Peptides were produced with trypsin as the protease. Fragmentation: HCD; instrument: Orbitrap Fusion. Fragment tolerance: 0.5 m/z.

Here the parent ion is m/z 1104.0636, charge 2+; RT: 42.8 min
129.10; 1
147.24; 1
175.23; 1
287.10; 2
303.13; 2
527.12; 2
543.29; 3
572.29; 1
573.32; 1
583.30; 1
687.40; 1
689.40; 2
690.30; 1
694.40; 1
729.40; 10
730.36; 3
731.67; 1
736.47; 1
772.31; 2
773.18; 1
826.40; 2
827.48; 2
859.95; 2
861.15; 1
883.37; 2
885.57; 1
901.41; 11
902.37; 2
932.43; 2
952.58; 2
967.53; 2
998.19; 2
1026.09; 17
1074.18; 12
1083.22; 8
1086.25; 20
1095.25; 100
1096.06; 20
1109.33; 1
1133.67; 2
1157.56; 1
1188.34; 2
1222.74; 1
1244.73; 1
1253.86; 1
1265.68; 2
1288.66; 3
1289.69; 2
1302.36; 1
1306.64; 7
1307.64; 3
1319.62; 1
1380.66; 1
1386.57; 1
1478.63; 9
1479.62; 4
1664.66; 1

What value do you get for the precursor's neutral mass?
Neutral mass = 2 × (m/z − 1.00728) = 2206.113 Da.

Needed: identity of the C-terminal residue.
R (arginine).

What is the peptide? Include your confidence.
FRALSNPDLYEGDGELRVR (confidence 0.98)

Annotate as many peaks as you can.
y4+: 543.29
y6+: 729.40
b13+: 1478.63
b8-H2O+: 883.37
y8+ or b8+: 901.41
prec-H2O++: 1095.25
y6+ isotope: 730.36
b13+ isotope: 1479.62

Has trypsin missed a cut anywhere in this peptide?
The count is 2, after R2 and R17.